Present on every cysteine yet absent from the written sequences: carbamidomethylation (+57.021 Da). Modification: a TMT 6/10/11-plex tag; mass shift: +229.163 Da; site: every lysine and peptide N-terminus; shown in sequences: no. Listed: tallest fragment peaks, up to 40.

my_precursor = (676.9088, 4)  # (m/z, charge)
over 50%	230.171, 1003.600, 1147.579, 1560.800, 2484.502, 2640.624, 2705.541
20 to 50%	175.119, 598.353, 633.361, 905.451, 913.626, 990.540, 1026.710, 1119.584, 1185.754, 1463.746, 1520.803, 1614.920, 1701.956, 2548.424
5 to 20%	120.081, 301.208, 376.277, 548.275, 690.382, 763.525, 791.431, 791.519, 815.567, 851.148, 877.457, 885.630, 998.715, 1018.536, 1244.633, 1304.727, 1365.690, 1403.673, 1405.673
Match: AVGKVIPELNGKLTGM(+15.99)AFR - fairly high, 90%
Elemental formula: C114[13C]12H213N28[15N]3O31S; Monoisotopic mass: 2703.6078 Da; Explained intensity: 18%; Cleavages seen: 5 of 18; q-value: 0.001; Protein: Glyceraldehyde-3-phosphate dehydrogenase (GAPDH, P04406); Protein's organism: Homo sapiens
Marked peaks: tag ion at 230.171 | b6 at 1026.710 | y1 at 175.119 | b5 at 913.626 | y13-CH4SO at 1614.920 | F immonium at 120.081 | a6 at 998.715 | a5 at 885.630 | y12++ at 791.431 | b1 at 301.208

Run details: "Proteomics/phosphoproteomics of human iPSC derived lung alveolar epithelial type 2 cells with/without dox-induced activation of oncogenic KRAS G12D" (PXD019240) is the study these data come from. The sample is from Homo sapiens. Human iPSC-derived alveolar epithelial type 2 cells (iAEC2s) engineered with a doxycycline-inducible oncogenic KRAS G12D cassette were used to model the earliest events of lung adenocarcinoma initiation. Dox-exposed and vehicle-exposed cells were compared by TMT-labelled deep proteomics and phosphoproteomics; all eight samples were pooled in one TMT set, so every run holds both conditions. Digestion of the proteins employed trypsin. The measurements were made on Q Exactive HF-X. Fragments with a clear isotope pattern were recalculated as singly charged ions.